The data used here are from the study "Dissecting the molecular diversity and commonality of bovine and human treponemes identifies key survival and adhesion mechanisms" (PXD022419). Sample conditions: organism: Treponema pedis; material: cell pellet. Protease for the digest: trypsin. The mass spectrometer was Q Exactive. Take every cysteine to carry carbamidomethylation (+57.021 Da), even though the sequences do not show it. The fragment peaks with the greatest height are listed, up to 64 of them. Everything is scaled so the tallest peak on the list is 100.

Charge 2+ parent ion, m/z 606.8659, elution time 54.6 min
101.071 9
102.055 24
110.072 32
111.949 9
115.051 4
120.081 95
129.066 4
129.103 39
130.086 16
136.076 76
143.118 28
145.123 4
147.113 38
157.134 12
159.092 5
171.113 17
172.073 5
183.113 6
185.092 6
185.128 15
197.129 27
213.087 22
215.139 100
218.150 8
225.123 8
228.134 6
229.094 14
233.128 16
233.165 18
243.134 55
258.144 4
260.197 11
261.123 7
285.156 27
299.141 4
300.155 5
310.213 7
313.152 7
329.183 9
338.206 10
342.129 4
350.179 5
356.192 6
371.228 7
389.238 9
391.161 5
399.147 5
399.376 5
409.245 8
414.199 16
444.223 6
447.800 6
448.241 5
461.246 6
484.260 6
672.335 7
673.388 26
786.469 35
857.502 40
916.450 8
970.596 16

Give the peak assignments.
147.113 = y1, 260.197 = y2, 389.238 = y3, 673.388 = y6, 786.469 = y7, 857.502 = y8, 970.596 = y9, 243.134 = b2, 129.103 = y1-H2O, 130.086 = y1-NH3, 371.228 = y3-H2O, 225.123 = b2-H2O, 338.206 = b3-H2O, 409.245 = b4-H2O, 102.055 = a1, 215.139 = a2, 285.156 = int ING, 300.155 = int GIE, 356.192 = int AING, 414.199 = int NGIE

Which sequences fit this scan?
* ELIAINGIEIK	0.99

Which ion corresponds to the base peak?
Ion a2 is the peak at m/z 215.139: the first 2 residues (EL), charge 1+, minus CO.

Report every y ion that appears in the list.
y1, y2, y3, y6, y7, y8 and y9.

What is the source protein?
Peptidase family S41 (TPE_0823, S6A871, Treponema pedis), residues 124 to 134.

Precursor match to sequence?
That is an error of +3.9 ppm, since the calculated m/z is 606.8635.